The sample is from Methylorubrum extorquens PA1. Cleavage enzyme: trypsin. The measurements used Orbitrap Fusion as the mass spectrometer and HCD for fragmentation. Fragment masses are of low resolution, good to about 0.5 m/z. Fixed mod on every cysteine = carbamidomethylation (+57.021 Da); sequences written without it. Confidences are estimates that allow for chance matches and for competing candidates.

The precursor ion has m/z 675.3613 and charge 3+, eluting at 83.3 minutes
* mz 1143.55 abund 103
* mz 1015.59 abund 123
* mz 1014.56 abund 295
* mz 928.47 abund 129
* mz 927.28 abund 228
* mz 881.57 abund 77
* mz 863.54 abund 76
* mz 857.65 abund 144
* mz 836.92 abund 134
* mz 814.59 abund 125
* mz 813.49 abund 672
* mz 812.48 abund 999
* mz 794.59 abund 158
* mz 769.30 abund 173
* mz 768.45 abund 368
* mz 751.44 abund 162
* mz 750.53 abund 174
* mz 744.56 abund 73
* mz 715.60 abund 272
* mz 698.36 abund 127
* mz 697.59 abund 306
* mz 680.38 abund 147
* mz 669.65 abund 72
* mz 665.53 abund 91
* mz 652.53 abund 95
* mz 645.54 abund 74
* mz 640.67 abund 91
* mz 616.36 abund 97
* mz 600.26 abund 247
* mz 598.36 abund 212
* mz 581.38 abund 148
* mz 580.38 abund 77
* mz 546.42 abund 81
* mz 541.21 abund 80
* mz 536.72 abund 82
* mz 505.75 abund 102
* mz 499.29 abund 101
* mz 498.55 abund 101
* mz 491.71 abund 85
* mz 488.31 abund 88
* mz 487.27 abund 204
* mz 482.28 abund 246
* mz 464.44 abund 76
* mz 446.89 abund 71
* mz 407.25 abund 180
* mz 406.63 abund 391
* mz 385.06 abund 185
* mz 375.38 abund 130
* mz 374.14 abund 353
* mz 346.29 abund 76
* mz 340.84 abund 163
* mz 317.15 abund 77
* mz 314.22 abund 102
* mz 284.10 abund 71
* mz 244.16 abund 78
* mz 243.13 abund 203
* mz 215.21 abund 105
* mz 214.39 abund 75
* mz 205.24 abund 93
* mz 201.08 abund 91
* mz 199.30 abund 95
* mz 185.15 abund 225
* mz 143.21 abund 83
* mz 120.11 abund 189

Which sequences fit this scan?
#1 QLGAEVVALESDPDLIGAAR (confidence 99%)

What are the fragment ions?
317.15 y_3; 374.14 y_4; 487.27 y_5; 600.26 y_6; 715.60 y_7; 812.48 y_8; 406.63 y_8++; 927.28 y_9; 464.44 y_9++; 1014.56 y_10; 1143.55 y_11; 499.29 b_5; 598.36 b_6; 697.59 b_7; 768.45 b_8; 881.57 b_9; 505.75 b_10++; 482.28 b_5-NH3; 580.38 b_6-H2O; 581.38 b_6-NH3; 680.38 b_7-NH3; 750.53 b_8-H2O; 669.65 p-H2O+++; 488.31 y_5 isotope; 769.30 b_8 isotope; 813.49 y_8 isotope; 928.47 y_9 isotope; 1015.59 y_10 isotope

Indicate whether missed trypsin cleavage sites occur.
Zero.